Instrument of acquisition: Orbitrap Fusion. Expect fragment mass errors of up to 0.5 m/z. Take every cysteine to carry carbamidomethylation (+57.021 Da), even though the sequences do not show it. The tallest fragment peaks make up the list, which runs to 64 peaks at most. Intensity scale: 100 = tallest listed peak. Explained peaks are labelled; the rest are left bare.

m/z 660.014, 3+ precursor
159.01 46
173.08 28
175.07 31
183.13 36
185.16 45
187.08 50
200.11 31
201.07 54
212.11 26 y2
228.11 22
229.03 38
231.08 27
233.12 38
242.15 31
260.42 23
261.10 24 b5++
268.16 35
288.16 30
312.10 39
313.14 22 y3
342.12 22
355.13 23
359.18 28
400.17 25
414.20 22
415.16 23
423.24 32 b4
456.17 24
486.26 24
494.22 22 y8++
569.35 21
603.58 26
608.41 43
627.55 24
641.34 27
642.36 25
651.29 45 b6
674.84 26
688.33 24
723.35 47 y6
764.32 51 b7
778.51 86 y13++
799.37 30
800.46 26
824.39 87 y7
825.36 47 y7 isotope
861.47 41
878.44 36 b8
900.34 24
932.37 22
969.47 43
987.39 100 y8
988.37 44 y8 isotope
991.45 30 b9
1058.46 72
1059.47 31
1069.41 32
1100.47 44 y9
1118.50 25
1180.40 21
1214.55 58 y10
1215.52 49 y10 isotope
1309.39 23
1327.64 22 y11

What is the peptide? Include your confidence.
K[Label:13C(6)15N(2)]TGQPMINLYTDR[Label:13C(6)15N(4)]ETGK[Label:13C(6)15N(2)], near certain, 99%

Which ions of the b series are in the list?
b4, b5, b6, b7, b8 and b9.

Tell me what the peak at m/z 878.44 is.
m/z: 878.44 | Ion: b8 | Description: the first 8 residues (KTGQPMIN), charge 1+

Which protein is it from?
RNA-binding protein FUS (FUS, P35637), residues 316 to 332.

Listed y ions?
y2, y3, y6, y7, y8, y9, y10, y11 and y13.